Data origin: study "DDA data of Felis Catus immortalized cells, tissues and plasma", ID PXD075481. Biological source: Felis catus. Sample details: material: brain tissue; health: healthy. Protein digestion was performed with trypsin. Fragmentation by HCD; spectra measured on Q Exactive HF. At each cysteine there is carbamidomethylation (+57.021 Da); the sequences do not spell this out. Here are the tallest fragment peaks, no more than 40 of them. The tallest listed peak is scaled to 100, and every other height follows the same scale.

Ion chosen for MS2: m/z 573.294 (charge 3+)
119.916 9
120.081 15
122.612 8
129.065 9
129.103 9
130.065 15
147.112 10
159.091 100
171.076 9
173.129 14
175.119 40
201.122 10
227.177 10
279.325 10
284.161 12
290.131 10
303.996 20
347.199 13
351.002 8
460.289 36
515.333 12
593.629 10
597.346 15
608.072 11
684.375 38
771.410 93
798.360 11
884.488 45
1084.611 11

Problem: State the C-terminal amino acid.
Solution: Arginine, R.

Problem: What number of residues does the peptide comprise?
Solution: It has 15 residues.

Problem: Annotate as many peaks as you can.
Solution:
159.091 → W immonium
173.129 → int. SI-CO
175.119 → y1
201.122 → int. SI
227.177 → int. II
347.199 → y3
460.289 → y4
597.346 → y5
684.375 → y6
771.410 → y7
884.488 → y8
1084.611 → y10

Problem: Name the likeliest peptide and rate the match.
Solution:
1. QSMWTSIISSHLATR (high, 99%)

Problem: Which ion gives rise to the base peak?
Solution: The m/z 159.091 peak is W immonium, meaning the immonium ion of tryptophan.

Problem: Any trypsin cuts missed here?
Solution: The peptide contains none.

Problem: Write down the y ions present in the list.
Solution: y1, y3, y4, y5, y6, y7, y8 and y10.

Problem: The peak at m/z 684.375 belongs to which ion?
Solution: The peak at m/z 684.375 is the ion y6, which here means the last 6 residues (SHLATR), charge 1+.